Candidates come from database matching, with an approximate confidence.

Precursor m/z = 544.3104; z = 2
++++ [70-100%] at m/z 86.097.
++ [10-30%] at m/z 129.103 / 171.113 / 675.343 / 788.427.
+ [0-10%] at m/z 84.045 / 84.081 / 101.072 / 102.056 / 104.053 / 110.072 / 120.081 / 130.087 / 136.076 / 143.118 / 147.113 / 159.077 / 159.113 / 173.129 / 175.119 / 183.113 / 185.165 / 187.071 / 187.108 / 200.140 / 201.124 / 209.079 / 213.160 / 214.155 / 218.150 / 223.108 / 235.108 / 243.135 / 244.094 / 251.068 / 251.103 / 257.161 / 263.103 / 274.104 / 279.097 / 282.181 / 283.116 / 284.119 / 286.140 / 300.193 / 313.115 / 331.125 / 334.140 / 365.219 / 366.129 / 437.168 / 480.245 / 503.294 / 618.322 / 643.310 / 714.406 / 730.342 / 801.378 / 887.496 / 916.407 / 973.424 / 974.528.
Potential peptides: {"ISVIGDQTVR": "50%", "ISVLGDQTVR": "50%"}
The sequence fits with Ile and with Leu.
Neutral mass: 1086.606 Da
Fragment ions (top candidate): 84.045 (imm(Q-NH3)), 86.097 (imm(L/I)), 101.072 (imm(Q)), 143.118 (IG-CO internal), 159.113 (SV-CO internal), 171.113 (IG internal), 173.129 (a2), 175.119 (y1), 183.113 (b2-H2O), 185.165 (VI-CO internal), 187.108 (SV internal), 201.124 (b2), 213.160 (VI internal), 244.094 (DQ internal), 257.161 (y2-NH3), 282.181 (b3-H2O), 286.140 (IGD internal), 300.193 (b3), 503.294 (y4), 618.322 (y5), 675.343 (y6), 788.427 (y7), 887.496 (y8), 974.528 (y9)

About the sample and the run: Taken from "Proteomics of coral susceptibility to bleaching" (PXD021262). The peptides come from proteins digested with trypsin. The instrument was Q Exactive, and the fragmentation method was HCD.